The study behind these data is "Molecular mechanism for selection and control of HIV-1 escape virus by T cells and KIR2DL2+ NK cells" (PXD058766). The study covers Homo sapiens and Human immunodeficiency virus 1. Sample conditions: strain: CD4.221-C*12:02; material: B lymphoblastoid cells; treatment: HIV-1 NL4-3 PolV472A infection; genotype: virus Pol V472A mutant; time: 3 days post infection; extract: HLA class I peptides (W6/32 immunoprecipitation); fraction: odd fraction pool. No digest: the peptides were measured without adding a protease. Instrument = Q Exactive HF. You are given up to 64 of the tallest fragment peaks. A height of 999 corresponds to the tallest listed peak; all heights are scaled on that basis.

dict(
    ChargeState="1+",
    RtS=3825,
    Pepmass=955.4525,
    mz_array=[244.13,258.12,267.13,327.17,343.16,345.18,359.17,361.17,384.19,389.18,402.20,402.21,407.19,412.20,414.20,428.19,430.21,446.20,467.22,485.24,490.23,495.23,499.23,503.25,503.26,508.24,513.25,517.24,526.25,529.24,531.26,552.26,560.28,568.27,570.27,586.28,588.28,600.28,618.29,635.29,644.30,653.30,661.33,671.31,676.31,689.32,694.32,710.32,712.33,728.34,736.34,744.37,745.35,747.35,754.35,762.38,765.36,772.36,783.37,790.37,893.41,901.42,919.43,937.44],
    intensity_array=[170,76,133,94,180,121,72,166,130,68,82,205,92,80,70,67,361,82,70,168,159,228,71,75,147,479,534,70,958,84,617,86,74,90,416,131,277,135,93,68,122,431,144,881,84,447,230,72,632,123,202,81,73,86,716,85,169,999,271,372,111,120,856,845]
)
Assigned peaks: 267.13 y(2), 526.25 y(5), 712.33 y(6), 783.37 y(7), 244.13 b(3), 430.21 b(4), 531.26 b(5), 588.28 b(6), 689.32 b(7), 790.37 b(8), 407.19 y(4)-18, 508.24 y(5)-18, 694.32 y(6)-18, 765.36 y(7)-18, 412.20 b(4)-18, 513.25 b(5)-18, 570.27 b(6)-18, 671.31 b(7)-18, 772.36 b(8)-18, 402.21 a(4), 503.26 a(5), 560.28 a(6), 661.33 a(7), 762.38 a(8), 937.44 precursor-18, 258.12 int(AW), 359.17 int(AWT), 361.17 int(TGTT), 446.20 int(WTGT)
Leading candidate: TAAWTGTTF - 0.99
Elemental formula: C44H62N10O14; Theoretical neutral mass: 954.4447 Da; Error: +0.6 ppm; Taxon: Homo sapiens; Observed mass: 954.445 Da